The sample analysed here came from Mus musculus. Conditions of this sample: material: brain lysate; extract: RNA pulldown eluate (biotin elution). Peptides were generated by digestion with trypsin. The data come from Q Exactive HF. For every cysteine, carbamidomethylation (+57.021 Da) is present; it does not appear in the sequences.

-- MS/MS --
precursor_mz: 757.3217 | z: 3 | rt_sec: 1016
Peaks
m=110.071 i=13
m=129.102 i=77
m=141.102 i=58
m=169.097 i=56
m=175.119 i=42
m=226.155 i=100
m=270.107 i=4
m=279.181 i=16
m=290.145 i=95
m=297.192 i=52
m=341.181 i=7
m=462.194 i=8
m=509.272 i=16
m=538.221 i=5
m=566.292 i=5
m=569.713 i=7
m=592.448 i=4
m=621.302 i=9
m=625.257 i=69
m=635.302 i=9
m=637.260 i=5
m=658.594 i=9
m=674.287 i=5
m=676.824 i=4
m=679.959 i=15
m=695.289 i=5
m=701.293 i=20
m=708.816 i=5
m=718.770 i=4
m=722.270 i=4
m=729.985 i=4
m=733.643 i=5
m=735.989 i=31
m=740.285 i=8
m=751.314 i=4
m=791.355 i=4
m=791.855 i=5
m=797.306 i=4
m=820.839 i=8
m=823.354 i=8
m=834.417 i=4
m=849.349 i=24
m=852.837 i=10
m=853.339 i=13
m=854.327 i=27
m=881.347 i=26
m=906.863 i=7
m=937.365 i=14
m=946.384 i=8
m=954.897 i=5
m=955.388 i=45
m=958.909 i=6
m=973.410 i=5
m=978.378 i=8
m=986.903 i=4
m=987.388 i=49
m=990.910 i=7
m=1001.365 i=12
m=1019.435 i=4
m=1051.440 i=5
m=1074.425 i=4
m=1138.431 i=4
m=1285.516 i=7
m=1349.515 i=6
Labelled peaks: 110.071 imm H; 141.102 a(2); 169.097 b(2); 175.119 y(1); 226.155 PK internal; 270.107 PDG internal; 279.181 b(3)-H2O; 290.145 y(2); 297.192 b(3); 341.181 KPD internal; 462.194 y(4); 509.272 b(5); 566.292 b(6); 569.713 y(10)^2+; 625.257 y(5); 635.302 b(15)^2+; 658.594 y(21)^3+; 701.293 y(22)^3+; 708.816 b(16)^2+; 722.270 y(6)-H2O; 733.643 y(23)^3+; 735.989 precursor-CH4SO^3+; 740.285 y(6); 751.314 precursor-H2O^3+; 797.306 y(7); 820.839 y(18)-CH4SO^2+; 823.354 b(19)^2+; 834.417 b(10); 849.349 y(19)-CH4SO^2+; 852.837 y(18)^2+; 853.339 y(18)^2+ isotope; 854.327 y(8); 881.347 y(19)^2+; 937.365 y(9)-CH4SO; 955.388 y(21)-CH4SO^2+; 978.378 y(21)-H2O^2+; 987.388 y(21)^2+; 990.910 b(22)^2+; 1001.365 y(9); 1019.435 y(22)-CH4SO^2+; 1051.440 y(22)^2+; 1074.425 y(10)-CH4SO; 1138.431 y(10)
Sequence: APKPDGPGGGPGGSHM[Oxidation]GGN[Deamidated]YGDDR, probability 99%
Modified residues: oxidation on M16 and deamidation on N19
Molecular formula: C92H136N30O36S
Calculated monoisotopic mass: 2268.9454 Da
Error: -0.9 ppm
Explained intensity: 83%